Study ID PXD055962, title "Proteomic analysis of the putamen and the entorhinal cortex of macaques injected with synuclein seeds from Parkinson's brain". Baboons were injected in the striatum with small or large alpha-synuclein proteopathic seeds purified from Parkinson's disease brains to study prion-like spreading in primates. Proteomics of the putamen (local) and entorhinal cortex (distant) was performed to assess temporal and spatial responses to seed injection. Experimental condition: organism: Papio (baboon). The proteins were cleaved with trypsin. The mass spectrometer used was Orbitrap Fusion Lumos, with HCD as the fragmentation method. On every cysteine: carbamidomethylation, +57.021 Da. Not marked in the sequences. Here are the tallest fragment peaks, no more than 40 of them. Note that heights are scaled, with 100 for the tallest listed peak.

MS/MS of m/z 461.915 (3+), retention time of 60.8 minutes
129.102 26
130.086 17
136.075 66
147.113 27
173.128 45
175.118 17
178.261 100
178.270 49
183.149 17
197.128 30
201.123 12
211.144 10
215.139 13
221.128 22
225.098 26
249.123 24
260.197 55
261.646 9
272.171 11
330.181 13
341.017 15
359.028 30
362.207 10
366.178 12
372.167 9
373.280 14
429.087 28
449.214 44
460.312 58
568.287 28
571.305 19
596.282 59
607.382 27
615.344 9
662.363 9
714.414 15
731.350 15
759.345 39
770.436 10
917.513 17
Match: ELSHFYFSIIK
Certainty: 0.99
Modifications: none; Molecular formula: C68H98N14O17; Theoretical neutral mass: 1382.7234 Da; Matched intensity: 55%; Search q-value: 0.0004; Source protein: Isoleucine--tRNA ligase, mitochondrial (IARS2, A0A096NAX3); Location: 793-803; Observed mass: 1382.723 Da
Marked peaks:
129.102 26 y1-H2O
130.086 17 y1-NH3
136.075 66 immonium Y
147.113 27 y1
173.128 45 internal LS-CO
175.118 17 unknown
178.261 100 unknown
178.270 49 unknown
183.149 17 unknown
197.128 30 unknown
201.123 12 internal LS
211.144 10 unknown
215.139 13 a2
221.128 22 unknown
225.098 26 internal SH
249.123 24 unknown
260.197 55 y2
261.646 9 unknown
272.171 11 unknown
330.181 13 unknown
341.017 15 unknown
359.028 30 unknown
362.207 10 unknown
366.178 12 unknown
372.167 9 internal SHF
373.280 14 y3
429.087 28 unknown
449.214 44 b4-H2O
460.312 58 y4
568.287 28 unknown
571.305 19 y9++
596.282 59 b5-H2O
607.382 27 y5
615.344 9 unknown
662.363 9 unknown
714.414 15 unknown
731.350 15 unknown
759.345 39 b6-H2O
770.436 10 y6
917.513 17 y7